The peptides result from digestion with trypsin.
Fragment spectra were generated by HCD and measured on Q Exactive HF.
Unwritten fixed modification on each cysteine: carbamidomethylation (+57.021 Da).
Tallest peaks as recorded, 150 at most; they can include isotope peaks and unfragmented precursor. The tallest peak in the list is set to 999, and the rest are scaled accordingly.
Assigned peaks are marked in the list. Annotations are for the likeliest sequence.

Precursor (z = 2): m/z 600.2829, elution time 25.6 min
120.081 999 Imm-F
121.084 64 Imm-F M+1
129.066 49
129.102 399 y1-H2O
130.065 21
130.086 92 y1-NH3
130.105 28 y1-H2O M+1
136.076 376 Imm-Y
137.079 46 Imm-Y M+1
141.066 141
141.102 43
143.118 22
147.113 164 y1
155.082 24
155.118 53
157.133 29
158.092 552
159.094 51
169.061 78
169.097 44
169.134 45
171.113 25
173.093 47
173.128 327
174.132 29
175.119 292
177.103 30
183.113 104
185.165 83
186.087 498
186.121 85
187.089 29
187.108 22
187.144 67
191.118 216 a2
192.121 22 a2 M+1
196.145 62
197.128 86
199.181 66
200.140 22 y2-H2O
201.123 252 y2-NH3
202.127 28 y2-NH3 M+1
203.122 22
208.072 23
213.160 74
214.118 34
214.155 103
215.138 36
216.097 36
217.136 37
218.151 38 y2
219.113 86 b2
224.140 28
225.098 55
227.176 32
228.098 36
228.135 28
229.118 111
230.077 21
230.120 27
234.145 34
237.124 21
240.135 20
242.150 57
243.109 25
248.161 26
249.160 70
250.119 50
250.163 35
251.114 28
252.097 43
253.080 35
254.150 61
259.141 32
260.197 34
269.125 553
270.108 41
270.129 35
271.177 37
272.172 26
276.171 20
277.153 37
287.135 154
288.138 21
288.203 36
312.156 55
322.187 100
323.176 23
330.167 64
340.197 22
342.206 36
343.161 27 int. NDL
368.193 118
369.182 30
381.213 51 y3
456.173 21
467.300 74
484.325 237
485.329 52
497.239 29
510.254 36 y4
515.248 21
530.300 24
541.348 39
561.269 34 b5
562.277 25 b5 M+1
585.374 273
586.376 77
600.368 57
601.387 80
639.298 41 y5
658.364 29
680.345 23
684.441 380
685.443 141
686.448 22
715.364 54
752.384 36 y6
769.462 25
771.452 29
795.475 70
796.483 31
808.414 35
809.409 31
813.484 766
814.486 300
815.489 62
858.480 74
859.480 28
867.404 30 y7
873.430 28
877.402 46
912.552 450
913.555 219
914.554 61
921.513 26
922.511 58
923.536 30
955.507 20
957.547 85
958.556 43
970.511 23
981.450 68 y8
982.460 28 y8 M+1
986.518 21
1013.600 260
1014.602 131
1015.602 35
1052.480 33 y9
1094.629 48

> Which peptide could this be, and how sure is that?
FANDLEEYAK
ID confidence: high
Apparently also in the isolation window: NATVEVTPVLR (2+), giving y1 175.119, b2 186.087, b3 287.135, y2 288.203, y4 484.325, b5 515.248, y5 585.374, y6 684.441, b7 715.364, y7 813.484, y8 912.552, y9 1013.600